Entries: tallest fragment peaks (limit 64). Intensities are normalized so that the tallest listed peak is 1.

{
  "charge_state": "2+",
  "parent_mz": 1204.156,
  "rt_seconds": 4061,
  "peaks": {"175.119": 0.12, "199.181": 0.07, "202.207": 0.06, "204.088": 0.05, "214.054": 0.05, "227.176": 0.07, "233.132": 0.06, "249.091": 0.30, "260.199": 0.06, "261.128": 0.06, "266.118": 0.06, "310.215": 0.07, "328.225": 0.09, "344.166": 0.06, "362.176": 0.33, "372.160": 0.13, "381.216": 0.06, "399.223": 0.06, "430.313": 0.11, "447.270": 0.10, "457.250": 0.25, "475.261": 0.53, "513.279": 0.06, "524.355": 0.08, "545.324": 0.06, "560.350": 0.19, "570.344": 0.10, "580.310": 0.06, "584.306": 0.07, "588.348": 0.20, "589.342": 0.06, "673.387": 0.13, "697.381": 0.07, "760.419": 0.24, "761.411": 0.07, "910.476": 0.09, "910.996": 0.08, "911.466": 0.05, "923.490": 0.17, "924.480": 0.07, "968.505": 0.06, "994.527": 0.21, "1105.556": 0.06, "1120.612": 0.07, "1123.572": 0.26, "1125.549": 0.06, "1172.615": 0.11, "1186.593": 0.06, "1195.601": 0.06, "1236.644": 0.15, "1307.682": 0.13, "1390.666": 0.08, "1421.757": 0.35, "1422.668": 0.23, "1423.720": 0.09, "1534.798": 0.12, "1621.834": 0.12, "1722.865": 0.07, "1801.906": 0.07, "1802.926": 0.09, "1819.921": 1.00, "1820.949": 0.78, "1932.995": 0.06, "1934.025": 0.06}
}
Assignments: y2 +LK = 260.199 | y5 +N(+0.98)GI = 545.324 | y7 +GA = 673.387 | y8 +S = 760.419 | y9 +Y = 923.490 | y10 +A = 994.527 | y11 +E = 1123.572 | y12 +I = 1236.644 | y13 +A = 1307.682 | y15 +IN = 1534.798 | y16 +S = 1621.834 | y17 +T = 1722.865 | y18 +P = 1819.921 | y18 2+ = 910.476 | y19 +L = 1932.995 | b2 +II = 227.176 | b3 +T = 328.225 | b4 +M(+15.99) = 475.261 | b5 +L = 588.348 | y11-H2O = 1105.556 | y18-H2O = 1801.906 | y18-NH3 = 1802.926 | b3-H2O = 310.215 | b4-H2O = 457.250 | a2 = 199.181 | a5 = 560.350 | int M(+15.99)L-CO = 233.132 | int TM(+15.99) = 249.091 | int M(+15.99)L = 261.128 | int ITM(+15.99)-H2O = 344.166 | int ITM(+15.99) = 362.176 | int LPTS = 399.223 | int PTSINA = 584.306
ID: IITM(+15.99)LPTSINAIEAYSGAN(+0.98)GILK
Confidence: fairly high
Mods: oxidation on M4 and deamidation on N19; Elemental formula: C107H179N25O35S; Backbone bonds with an ion: 16 of 22; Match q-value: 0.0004; Protein match: 3-hydroxyisobutyrate dehydrogenase, mitochondrial (HIBADH, P31937); Taxon: Homo sapiens

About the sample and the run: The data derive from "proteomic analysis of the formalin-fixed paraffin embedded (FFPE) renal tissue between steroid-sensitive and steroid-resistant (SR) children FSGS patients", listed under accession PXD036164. The sample under study is from Homo sapiens. Experimental condition: material: kidney biopsy, formalin-fixed paraffin-embedded; clinical group: focal segmental glomerulosclerosis (children). The digest was prepared with trypsin. The peptide ions were fragmented by HCD; the mass spectrometer was Q Exactive HF.